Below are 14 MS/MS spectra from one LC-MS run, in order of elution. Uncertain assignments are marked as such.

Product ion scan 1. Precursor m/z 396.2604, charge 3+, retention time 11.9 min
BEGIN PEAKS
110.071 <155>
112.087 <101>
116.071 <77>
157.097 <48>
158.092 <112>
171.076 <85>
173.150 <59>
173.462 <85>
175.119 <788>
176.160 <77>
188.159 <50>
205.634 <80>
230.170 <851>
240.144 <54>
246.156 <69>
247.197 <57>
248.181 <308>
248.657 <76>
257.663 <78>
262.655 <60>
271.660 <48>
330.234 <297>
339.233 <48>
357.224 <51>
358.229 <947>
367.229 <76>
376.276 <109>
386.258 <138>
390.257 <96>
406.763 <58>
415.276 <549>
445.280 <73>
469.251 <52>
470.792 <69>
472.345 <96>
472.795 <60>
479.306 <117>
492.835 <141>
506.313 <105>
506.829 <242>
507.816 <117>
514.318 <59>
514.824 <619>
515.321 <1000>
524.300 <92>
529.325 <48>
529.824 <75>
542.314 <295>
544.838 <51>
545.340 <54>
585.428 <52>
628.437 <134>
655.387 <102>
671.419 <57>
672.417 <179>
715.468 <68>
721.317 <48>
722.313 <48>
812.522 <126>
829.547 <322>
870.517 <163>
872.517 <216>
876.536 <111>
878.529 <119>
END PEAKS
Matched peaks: no assignments
Putative IDs: no reliable match

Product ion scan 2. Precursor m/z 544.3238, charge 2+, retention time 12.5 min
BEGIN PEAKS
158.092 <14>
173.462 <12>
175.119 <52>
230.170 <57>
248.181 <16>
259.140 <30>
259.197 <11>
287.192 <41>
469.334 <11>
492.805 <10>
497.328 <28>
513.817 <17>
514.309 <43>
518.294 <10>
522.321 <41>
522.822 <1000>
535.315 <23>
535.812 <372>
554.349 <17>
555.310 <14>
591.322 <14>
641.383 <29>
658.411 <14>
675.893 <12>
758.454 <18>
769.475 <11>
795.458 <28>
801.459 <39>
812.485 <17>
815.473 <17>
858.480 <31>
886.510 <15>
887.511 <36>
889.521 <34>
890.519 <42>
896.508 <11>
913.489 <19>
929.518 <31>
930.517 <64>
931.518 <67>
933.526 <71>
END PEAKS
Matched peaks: no assignments
Putative IDs: no confident match

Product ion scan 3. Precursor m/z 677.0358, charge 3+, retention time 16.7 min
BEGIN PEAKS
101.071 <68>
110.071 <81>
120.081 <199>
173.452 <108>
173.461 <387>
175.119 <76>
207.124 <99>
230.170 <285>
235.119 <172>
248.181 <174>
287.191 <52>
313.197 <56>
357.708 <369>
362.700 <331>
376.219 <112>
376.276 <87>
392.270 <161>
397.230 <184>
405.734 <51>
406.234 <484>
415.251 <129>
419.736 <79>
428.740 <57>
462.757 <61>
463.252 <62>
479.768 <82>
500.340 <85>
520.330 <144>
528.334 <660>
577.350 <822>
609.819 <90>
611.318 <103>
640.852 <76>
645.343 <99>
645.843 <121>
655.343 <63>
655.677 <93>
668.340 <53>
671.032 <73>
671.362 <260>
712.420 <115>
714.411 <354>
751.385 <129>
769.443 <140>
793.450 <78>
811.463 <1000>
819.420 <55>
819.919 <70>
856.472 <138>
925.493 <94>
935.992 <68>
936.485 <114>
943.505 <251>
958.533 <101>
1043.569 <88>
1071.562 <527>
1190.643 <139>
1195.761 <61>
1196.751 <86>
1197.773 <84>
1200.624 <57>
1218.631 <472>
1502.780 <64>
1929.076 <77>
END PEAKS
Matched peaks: no assignments
Putative IDs: not identified

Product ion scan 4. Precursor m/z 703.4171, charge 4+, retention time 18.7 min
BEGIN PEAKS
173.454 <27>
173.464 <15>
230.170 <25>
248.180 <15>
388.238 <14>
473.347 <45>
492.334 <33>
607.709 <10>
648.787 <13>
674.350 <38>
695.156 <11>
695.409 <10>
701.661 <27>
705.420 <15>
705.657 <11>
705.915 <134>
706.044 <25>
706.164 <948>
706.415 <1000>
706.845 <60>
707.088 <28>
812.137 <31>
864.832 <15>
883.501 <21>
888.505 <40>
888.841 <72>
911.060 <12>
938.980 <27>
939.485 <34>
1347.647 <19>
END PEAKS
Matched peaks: no assignments
Putative IDs: no confident match

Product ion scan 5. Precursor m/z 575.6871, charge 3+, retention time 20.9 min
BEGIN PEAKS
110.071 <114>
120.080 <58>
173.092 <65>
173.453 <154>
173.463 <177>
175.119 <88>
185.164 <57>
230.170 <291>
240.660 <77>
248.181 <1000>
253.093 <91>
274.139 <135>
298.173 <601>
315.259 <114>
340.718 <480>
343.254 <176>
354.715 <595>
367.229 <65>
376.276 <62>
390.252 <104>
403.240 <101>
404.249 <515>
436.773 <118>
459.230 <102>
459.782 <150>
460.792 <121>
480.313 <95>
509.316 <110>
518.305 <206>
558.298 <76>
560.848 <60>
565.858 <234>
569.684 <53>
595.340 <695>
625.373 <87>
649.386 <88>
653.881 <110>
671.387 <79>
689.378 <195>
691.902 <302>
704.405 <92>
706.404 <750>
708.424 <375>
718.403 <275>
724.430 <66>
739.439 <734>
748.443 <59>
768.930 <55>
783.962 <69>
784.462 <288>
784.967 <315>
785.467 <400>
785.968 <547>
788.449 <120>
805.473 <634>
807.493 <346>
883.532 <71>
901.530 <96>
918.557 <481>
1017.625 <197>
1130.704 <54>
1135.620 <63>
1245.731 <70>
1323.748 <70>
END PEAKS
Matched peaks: no assignments
Putative IDs: unidentified

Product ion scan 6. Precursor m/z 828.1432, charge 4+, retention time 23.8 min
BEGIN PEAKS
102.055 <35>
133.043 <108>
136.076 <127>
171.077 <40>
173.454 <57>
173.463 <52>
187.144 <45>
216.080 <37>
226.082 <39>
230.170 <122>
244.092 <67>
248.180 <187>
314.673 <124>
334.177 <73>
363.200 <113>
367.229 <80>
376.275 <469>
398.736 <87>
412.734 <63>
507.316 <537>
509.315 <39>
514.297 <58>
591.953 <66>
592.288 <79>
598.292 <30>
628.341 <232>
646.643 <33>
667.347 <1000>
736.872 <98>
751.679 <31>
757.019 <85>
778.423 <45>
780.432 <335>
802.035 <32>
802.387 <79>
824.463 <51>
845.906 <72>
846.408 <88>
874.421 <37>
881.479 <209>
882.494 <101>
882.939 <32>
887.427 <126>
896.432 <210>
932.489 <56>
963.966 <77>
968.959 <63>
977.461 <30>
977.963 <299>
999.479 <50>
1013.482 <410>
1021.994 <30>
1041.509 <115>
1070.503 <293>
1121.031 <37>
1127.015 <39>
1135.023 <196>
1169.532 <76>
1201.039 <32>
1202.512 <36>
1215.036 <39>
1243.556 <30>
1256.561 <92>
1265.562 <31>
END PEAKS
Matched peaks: no assignments
Putative IDs: none found

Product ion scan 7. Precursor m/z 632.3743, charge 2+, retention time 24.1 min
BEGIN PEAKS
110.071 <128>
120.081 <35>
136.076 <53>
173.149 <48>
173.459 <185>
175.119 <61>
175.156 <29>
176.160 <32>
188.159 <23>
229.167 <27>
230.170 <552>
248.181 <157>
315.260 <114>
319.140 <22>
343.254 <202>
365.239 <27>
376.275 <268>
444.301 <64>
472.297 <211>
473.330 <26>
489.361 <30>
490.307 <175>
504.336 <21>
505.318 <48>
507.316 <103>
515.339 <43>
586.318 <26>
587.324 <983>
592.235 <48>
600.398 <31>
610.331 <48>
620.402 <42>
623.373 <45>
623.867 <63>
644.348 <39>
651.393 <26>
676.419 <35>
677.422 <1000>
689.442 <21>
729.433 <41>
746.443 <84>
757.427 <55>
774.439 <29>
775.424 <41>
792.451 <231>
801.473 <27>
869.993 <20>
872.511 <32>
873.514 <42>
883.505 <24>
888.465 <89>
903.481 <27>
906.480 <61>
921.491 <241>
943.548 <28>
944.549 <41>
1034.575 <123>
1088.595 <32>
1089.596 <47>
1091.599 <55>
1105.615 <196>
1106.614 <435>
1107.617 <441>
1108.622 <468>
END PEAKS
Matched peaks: no assignments
Putative IDs: not identified

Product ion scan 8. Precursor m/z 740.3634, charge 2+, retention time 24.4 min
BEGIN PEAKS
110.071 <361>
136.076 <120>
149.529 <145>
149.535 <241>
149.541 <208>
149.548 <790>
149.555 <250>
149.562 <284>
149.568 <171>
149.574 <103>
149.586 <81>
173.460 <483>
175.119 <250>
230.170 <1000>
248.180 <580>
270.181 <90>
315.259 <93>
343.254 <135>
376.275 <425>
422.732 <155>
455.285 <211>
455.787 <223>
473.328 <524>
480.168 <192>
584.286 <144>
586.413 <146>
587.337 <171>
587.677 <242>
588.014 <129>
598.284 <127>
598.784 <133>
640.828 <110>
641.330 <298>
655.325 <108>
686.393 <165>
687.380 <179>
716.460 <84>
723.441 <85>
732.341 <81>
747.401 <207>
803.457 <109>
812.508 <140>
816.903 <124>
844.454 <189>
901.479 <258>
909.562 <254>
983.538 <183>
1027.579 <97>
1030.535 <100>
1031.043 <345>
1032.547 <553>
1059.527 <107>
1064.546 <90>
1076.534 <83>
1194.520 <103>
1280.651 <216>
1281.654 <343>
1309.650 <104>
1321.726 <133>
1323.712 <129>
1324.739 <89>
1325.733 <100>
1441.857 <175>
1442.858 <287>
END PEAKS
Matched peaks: no assignments
Putative IDs: no peptide assigned

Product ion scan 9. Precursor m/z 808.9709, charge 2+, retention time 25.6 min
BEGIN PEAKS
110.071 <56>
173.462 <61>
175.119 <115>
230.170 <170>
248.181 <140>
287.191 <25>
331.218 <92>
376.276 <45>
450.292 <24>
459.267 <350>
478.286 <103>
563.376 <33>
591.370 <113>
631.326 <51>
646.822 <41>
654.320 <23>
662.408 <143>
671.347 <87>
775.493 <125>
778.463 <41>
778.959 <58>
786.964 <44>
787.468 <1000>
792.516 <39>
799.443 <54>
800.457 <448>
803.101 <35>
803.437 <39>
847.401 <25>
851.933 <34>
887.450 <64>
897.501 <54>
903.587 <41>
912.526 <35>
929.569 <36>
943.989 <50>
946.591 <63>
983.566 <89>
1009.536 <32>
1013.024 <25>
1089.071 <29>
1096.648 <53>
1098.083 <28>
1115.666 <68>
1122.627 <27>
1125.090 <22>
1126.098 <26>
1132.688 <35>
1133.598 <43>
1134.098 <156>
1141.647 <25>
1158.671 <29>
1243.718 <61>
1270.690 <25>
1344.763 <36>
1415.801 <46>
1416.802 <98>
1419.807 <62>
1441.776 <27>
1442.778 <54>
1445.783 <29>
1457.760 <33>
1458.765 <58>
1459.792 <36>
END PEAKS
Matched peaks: no assignments
Putative IDs: not identified

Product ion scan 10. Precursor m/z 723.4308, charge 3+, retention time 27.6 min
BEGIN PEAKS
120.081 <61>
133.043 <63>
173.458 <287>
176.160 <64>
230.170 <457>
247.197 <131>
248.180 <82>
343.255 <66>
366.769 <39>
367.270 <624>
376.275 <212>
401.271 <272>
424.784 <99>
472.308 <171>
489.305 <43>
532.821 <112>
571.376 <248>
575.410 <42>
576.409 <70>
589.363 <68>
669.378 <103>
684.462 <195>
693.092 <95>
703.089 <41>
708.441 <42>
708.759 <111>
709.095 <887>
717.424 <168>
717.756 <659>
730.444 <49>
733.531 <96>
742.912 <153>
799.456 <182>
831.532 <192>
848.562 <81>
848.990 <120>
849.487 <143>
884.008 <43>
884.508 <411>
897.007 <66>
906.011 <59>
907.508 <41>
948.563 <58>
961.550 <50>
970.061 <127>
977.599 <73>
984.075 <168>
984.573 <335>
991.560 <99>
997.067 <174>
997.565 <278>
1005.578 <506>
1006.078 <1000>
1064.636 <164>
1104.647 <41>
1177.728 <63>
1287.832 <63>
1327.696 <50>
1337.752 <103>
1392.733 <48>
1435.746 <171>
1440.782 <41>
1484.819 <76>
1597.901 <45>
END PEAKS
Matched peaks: no assignments
Putative IDs: unknown

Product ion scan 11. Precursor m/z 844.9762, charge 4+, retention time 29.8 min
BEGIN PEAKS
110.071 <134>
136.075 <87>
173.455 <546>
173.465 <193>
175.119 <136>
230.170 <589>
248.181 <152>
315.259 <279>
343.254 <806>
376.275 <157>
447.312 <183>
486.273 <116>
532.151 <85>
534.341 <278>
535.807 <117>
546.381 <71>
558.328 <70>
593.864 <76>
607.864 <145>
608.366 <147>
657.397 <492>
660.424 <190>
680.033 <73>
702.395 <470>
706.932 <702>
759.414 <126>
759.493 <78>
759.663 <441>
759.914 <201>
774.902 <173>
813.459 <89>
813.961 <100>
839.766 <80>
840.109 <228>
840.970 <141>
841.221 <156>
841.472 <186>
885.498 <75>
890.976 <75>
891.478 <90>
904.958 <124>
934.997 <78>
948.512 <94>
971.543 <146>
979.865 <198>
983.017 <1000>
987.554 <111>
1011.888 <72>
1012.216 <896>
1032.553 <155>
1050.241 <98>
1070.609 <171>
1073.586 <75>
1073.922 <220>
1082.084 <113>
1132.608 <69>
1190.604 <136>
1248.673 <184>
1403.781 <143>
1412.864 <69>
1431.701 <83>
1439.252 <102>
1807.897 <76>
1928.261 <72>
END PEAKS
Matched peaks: no assignments
Putative IDs: not identified

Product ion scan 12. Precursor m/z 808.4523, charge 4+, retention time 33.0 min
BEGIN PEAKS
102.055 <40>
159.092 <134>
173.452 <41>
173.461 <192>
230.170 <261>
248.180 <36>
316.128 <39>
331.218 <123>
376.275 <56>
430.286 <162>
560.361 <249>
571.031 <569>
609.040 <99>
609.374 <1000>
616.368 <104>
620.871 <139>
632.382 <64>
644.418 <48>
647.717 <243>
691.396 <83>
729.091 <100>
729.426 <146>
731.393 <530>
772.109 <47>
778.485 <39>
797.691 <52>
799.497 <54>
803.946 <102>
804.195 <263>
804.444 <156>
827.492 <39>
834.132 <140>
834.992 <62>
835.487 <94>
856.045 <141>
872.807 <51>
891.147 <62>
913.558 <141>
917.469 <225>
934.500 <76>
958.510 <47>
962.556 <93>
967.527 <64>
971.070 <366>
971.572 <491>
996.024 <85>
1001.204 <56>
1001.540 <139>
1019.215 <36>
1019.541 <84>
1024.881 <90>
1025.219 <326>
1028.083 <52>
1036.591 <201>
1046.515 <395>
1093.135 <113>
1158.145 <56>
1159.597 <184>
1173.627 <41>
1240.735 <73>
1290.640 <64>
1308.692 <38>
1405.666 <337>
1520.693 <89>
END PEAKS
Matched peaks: no assignments
Putative IDs: unassigned

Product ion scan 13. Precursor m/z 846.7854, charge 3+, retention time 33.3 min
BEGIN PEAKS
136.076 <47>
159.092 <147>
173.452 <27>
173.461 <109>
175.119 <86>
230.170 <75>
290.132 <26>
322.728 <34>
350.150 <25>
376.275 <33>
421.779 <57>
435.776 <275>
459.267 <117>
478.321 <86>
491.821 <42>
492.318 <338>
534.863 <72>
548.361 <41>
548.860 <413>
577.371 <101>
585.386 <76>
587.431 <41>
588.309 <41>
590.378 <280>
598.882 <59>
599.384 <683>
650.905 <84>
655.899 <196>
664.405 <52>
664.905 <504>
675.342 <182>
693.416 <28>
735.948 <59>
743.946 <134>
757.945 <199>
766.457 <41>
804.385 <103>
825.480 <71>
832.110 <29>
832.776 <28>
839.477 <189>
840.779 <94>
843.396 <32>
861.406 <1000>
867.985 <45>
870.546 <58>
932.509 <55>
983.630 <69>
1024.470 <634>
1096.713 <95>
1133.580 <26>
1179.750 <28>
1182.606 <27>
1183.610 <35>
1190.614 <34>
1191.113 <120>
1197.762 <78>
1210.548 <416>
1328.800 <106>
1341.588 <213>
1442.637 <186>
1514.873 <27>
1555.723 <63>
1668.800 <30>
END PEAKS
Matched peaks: no assignments
Putative IDs: unidentified

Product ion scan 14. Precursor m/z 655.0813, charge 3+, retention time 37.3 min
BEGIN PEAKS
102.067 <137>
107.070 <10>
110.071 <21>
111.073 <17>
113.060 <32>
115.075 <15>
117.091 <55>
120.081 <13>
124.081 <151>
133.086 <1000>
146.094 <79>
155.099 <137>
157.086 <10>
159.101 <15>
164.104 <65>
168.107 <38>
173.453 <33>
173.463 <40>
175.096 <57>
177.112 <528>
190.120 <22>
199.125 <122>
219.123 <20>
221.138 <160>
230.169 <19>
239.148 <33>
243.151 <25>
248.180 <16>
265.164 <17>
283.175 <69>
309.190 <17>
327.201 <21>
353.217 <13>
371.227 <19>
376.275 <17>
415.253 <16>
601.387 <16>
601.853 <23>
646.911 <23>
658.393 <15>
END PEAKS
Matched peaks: no assignments
Putative IDs: none found

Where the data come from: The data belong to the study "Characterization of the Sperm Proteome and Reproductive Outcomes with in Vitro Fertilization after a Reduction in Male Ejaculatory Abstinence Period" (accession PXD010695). The sample material stems from Homo sapiens. Sample conditions: material: sperm from semen; clinical group: normal. Enzyme: trypsin. Fragmentation was carried out by HCD, with Orbitrap Fusion as the instrument.